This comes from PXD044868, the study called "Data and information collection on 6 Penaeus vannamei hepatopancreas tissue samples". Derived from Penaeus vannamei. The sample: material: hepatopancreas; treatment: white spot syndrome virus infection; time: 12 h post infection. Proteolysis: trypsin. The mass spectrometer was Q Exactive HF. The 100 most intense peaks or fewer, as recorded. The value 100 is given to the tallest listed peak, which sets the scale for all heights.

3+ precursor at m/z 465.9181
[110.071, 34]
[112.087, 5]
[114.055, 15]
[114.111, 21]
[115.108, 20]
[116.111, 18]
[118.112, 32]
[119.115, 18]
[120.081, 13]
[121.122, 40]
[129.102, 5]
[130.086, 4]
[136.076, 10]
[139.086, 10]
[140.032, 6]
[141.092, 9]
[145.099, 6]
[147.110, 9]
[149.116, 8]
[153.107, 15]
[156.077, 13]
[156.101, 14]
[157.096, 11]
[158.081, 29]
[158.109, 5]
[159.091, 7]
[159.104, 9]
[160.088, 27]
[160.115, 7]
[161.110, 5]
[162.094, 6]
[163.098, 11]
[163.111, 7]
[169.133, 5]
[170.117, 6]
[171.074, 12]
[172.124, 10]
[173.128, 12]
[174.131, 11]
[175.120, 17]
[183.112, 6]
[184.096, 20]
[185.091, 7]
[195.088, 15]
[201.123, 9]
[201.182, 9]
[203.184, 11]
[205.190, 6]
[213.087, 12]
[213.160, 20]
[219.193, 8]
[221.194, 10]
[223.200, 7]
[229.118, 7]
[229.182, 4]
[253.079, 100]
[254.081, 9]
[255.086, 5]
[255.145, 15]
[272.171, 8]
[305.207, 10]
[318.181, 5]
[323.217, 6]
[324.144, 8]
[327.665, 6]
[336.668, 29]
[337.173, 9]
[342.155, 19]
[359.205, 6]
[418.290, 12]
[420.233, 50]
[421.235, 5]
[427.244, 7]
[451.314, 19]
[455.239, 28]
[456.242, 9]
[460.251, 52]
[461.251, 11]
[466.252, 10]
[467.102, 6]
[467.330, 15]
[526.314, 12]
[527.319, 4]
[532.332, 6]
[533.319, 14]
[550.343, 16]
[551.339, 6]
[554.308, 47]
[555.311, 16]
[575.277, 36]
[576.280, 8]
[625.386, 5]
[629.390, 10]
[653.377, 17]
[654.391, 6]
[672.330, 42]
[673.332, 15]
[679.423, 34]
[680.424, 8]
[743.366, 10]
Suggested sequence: HGFLVVAPDTSPR, confident
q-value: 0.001 | Source protein: S-formylglutathione hydrolase (C7M84_002158, A0A3R7QHJ7) | Residues: 45-57 | Order not fixed by the main ion series: none
Matched peaks:
175.120 → y1 +R
272.171 → y2 +P
359.205 → y3 +S
460.251 → y4 +T
575.277 → y5 +D
672.330 → y6 +P
336.668 → y6++
743.366 → y7 +A
420.233 → y12+++
195.088 → b2 +HG
342.155 → b3 +F
455.239 → b4 +L
554.308 → b5 +V
653.377 → b6 +V
255.145 → y2-NH3
327.665 → y6-H2O++
324.144 → b3-H2O
427.244 → a4
526.314 → a5
318.181 → internal GFL
110.071 → imm H
112.087 → imm R-NH3
114.111 → reporter
115.108 → reporter
116.111 → reporter
118.112 → reporter
119.115 → reporter
121.122 → reporter
337.173 → y6++ isotope
456.242 → b4 isotope
461.251 → y4 isotope
527.319 → a5 isotope
555.311 → b5 isotope
576.280 → y5 isotope
673.332 → y6 isotope